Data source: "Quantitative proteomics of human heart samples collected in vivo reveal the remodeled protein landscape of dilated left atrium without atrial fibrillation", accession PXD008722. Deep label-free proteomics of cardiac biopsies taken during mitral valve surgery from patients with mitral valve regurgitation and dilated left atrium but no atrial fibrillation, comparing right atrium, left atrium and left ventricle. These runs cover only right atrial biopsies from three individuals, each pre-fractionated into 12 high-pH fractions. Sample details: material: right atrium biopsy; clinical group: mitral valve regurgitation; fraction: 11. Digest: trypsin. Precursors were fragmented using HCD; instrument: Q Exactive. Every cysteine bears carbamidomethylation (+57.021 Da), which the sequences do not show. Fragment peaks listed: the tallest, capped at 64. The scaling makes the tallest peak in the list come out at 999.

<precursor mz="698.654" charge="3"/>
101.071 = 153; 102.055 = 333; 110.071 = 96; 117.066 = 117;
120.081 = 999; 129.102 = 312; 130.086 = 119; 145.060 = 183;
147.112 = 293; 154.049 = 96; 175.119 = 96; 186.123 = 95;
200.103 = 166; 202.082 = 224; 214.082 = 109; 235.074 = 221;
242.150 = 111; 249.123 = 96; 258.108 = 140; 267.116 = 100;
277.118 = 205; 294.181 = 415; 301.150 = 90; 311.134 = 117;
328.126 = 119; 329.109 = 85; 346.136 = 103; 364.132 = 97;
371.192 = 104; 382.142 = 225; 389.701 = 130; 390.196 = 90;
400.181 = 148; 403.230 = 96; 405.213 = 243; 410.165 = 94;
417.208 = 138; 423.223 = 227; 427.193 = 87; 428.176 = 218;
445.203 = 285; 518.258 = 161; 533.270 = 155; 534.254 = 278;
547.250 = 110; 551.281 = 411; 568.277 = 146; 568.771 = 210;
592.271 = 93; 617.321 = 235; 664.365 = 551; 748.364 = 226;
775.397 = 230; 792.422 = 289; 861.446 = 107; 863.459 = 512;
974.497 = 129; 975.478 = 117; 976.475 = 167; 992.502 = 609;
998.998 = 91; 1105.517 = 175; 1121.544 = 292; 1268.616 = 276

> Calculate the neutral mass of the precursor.
2092.940 Da, found by subtracting 1.00728 from the m/z and multiplying the difference by 3.

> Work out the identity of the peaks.
147.11 -> y1 +K, 294.18 -> y2 +F, 423.22 -> y3 +E, 551.28 -> y4 +Q, 664.37 -> y5 +I, 792.42 -> y6 +Q, 863.46 -> y7 +A, 992.50 -> y8 +Q[Deamidated], 1121.54 -> y9 +E, 1268.62 -> y10 +F, 145.06 -> b2 +GS, 346.14 -> b4 +SN, 445.20 -> b5 +V, 592.27 -> b6 +F, 129.10 -> y1-18, 130.09 -> y1-17, 405.21 -> y3-18, 533.27 -> y4-18, 534.25 -> y4-17, 775.40 -> y6-17, 974.50 -> y8-18, 975.48 -> y8-17, 214.08 -> b3-18, 328.13 -> b4-18, 329.11 -> b4-17, 427.19 -> b5-18, 428.18 -> b5-17, 117.07 -> a2, 417.21 -> a5, 200.10 -> AQ internal, 202.08 -> SN internal, 235.07 -> SM[Oxidation] internal, 242.15 -> QI internal, 249.12 -> FE-28 internal, 258.11 -> QE internal, 277.12 -> FE internal, 301.15 -> SNV internal, 364.13 -> FSM[Oxidation]-18 internal, 371.19 -> IQE internal, 382.14 -> FSM[Oxidation] internal, 518.26 -> IQEF internal, 101.07 -> imm Q, 102.06 -> imm E, 120.08 -> imm F

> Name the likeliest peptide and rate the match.
1. GSSNVFSM[Oxidation]FEQ[Deamidated]AQIQEFK - firm, 99%

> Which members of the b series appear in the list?
b2, b4, b5 and b6.

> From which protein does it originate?
Myosin regulatory light chain 2, atrial isoform (MYL7, Q01449), residues 21 to 38.

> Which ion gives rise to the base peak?
m/z 120.081 is due to imm F, that is, the immonium ion of phenylalanine.

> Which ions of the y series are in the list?
y1, y2, y3, y4, y5, y6, y7, y8, y9 and y10.